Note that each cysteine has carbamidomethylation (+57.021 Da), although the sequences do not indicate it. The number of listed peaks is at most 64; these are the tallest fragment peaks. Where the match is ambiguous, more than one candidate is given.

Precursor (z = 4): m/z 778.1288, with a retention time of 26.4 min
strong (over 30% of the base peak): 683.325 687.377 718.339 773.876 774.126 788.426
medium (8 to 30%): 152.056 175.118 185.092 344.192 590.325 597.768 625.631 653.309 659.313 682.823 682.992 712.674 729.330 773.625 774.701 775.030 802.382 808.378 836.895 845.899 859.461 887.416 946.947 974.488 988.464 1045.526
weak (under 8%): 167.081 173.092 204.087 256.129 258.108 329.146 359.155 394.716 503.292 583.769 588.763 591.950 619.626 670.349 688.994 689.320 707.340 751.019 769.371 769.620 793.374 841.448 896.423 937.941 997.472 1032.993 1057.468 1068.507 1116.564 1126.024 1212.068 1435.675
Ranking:
  DSRPAMAPGSSHLGAPASTTTAADATPSGSLAR	99%
Modifications: none
Chemical formula: C127H209N41O48S
Theoretical neutral mass: 3108.4894 Da
Precursor error: -1.1 ppm
Share of listed intensity explained: 79%
Bond coverage: 18 of 32
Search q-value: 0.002
Measured neutral mass: 3108.486 Da
Specificity: one end was not made by the enzyme
Residues the ladder does not order: D1-A7, P8-S11, L13-G14, P16-A17, G29-A32
Fragment annotation: 167.081 [internal PS-H2O]; 173.092 [internal TA]; 175.118 [y1]; 185.092 [internal PS]; 256.129 [internal PAS]; 258.108 [internal AAD]; 329.146 [internal PGSS]; 344.192 [y7 2+]; 359.155 [internal TAAD]; 394.716 [y8 2+]; 503.292 [y5]; 588.763 [b12-H2O 2+]; 590.325 [y6]; 597.768 [b12 2+]; 670.349 [y7-NH3]; 682.823 [b14 2+]; 687.377 [y7]; 688.994 [b22 3+]; 712.674 [b23 3+]; 718.339 [b15 2+]; 729.330 [b7]; 751.019 [b24 3+]; 773.625 [precursor-H2O 4+]; 773.876 [precursor-NH3 4+]; 774.126 [precursor-NH3 4+ isotope]; 774.701 [b25 3+]; 775.030 [b25 3+ isotope]; 788.426 [y8]; 793.374 [b17-H2O 2+]; 802.382 [b17 2+]; 808.378 [b26 3+]; 836.895 [b18-H2O 2+]; 841.448 [y9-H2O]; 845.899 [b18 2+]; 859.461 [y9]; 887.416 [b19-H2O 2+]; 896.423 [b19 2+]; 937.941 [b20-H2O 2+]; 946.947 [b20 2+]; 974.488 [y10]; 988.464 [b21-H2O 2+]; 997.472 [b21 2+]; 1032.993 [b22 2+]; 1045.526 [y11]; 1057.468 [b11]; 1068.507 [b23 2+]; 1116.564 [y12]; 1126.024 [b24 2+]; 1212.068 [b26 2+]; 1435.675 [b15]

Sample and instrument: Digested with trypsin. Fragmentation mode: HCD.